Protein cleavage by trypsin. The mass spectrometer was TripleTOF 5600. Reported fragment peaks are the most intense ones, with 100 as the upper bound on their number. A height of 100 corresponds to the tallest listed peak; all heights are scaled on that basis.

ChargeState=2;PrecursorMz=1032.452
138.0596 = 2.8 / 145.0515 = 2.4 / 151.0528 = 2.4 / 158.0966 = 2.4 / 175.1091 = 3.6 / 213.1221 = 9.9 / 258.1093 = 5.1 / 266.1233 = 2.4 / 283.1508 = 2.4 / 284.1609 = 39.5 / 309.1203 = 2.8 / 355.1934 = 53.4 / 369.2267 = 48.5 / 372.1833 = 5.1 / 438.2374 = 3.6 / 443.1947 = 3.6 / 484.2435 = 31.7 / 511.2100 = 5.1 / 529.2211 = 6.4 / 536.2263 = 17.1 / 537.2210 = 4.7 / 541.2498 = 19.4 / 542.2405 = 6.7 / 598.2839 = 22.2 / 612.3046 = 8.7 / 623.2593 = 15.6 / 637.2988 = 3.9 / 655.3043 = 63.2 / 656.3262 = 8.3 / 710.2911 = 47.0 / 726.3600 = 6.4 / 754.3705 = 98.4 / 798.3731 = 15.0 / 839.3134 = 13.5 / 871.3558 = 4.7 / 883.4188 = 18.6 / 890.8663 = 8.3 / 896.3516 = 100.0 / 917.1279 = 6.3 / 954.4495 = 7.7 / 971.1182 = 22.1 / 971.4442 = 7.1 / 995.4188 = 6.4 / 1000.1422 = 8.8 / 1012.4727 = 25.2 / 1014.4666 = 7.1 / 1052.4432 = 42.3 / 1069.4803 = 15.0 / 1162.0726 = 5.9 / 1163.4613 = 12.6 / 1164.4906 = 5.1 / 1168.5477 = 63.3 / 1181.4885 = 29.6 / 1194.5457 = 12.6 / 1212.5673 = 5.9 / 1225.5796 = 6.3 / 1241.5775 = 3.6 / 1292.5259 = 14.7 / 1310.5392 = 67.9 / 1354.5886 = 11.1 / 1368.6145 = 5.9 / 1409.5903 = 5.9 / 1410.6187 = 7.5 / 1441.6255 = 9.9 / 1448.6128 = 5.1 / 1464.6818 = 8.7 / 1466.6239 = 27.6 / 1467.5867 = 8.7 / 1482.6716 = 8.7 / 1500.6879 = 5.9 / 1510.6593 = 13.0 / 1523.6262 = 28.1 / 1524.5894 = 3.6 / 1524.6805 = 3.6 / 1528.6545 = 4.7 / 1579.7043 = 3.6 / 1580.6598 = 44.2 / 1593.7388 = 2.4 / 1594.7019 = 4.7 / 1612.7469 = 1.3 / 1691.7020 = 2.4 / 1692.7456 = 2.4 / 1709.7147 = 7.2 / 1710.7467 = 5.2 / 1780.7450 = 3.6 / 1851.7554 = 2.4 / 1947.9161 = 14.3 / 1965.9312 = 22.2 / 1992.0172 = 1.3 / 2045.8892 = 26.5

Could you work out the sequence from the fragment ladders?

With a charge of 2+, the precursor at m/z 1032.452 amounts to 2062.889 Da as a neutral molecule.

y series from the C-terminal end, starting value H2O + H+ (19.018):
y(n) 369.2267: +350.2089 = a gap, left open
y(n) 536.2263: +166.9996 = S(+79.97)
y(n) 623.2593: +87.0330 = S
y(n) 710.2911: +87.0318 = S
y(n) 896.3516: +186.0605 = tentatively W, or A + D, or E + G, order unknown
y(n) 995.4188: +99.0672 = V
y(n) 1052.4432: +57.0244 = G
y(n) 1181.4885: +129.0453 = E
y(n) 1310.5392: +129.0507 = E
y(n) 1409.5903: +99.0511 = V
y(n) 1466.6239: +57.0336 = G
y(n) 1523.6262: +57.0023 = G
y(n) 1580.6598: +57.0336 = G
y(n) 1709.7147: +129.0549 = E
y(n) 1780.7450: +71.0303 = A
Taking the last y ion from MH+ leaves 283.15 = tentatively P + W, order unknown

Here is the b series, read from the N-terminus and starting from a proton (1.007):
b(n) 213.1221: +212.1148 = a gap, left open
b(n) 284.1609: +71.0388 = A
b(n) 355.1934: +71.0325 = A
b(n) 484.2435: +129.0501 = E
b(n) 598.2839: +114.0404 = maybe N, or G + G
b(n) 655.3043: +57.0204 = G
b(n) 754.3705: +99.0662 = V
b(n) 883.4188: +129.0483 = E
b(n) 1012.4727: +129.0539 = E
b(n) 1069.4803: +57.0076 = G
b(n) 1168.5477: +99.0674 = V
b(n) 1225.5796: +57.0319 = G

Given the precursor mass, the b ion at 1225.5796 and the y ion at 710.2911 break bonds that are 129.03 apart: E

So far the sequence reads [gap 212.1148]AAEGGGVEEGVGESSS(ph)[gap 350.2089], with masses in place of the unread parts.

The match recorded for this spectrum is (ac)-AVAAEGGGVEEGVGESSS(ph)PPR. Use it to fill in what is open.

212.1148: (ac)-AV, 212.116 by calculation
350.2089: PPR, 350.207 by calculation
Total: 2062.884 Da calculated, 2062.889 Da from the precursor.

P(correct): 0.98
Fragment ions: b2 at 213.1221, int(AEG) at 258.1093, b3 at 284.1609, b4 at 355.1934, y3 at 369.2267, y4-H3PO4 at 438.2374, b5 at 484.2435, y4 at 536.2263, b7 at 598.2839, y6-H3PO4 at 612.3046, y5 at 623.2593, b8-H2O at 637.2988, b8 at 655.3043, y6 at 710.2911, b9 at 754.3705, y8-H3PO4 at 798.3731, y7 at 839.3134, b10 at 883.4188, y18^2 at 890.8663, y8 at 896.3516, y10-H3PO4 at 954.4495, y9 at 995.4188, b11 at 1012.4727, y10 at 1052.4432, b12 at 1069.4803, y11-H2O at 1163.4613, b13 at 1168.5477, y11 at 1181.4885, y12-H3PO4 at 1212.5673, b14 at 1225.5796, y12-H2O at 1292.5259, y12 at 1310.5392, b15 at 1354.5886, y14-H3PO4 at 1368.6145, y13 at 1409.5903, b16 at 1441.6255, y14-H2O at 1448.6128, y14 at 1466.6239, y16-H3PO4 at 1482.6716, a17 at 1500.6879, b17-H2O at 1510.6593, y15 at 1523.6262, b17 at 1528.6545, y16 at 1580.6598, y17-H2O at 1691.7020, y17 at 1709.7147, y18 at 1780.7450, y19 at 1851.7554